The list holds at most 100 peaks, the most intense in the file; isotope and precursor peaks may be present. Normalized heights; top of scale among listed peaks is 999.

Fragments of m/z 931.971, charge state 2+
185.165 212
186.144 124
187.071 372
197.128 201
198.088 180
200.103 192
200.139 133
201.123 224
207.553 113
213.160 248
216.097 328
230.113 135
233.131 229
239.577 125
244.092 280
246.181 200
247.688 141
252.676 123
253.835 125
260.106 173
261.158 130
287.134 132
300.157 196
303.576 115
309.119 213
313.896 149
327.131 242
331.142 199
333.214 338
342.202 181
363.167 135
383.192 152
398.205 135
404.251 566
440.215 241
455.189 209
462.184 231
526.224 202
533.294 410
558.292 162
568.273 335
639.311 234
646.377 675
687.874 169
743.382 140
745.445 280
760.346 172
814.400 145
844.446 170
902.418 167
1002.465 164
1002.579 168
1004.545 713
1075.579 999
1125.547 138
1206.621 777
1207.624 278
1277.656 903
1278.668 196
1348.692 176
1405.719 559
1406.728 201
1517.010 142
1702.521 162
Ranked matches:
1. LGEGTGAAMAMQVIEASVK (confident)
Modified residues: none | Formula: C78H135N21O27S2 | Theoretical neutral mass: 1861.9278 Da | Bond coverage: 13 of 18 | Taxon: Chlorobaculum tepidum | Observed mass: 1861.927 Da
Peak annotations:
185.17 → internal VI-CO
187.07 → internal GE
198.09 → internal GTG-H2O
200.10 → internal GAA
213.16 → internal VI
216.10 → internal GTG
230.11 → internal TGA
244.09 → internal GEG
246.18 → y2
260.11 → internal MQ
287.13 → internal GTGA
300.16 → b3
331.14 → internal AMQ
333.21 → y3
342.20 → internal VIE
404.25 → y4
440.22 → b5-H2O
462.18 → internal MAMQ
533.29 → y5
568.27 → b7-H2O
639.31 → b8-H2O
646.38 → y6
745.45 → y7
1004.55 → y9
1075.58 → y10
1206.62 → y11
1207.62 → y11 isotope
1277.66 → y12
1278.67 → y12 isotope
1348.69 → y13
1405.72 → y14
1406.73 → y14 isotope

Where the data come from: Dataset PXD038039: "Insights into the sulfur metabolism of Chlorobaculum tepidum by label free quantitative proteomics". Derived from Chlorobaculum tepidum TLS. Experimental condition: material: whole cell lysate; time: 20 hours post incubation. Cleavage enzyme: trypsin. The fragmentation method was HCD.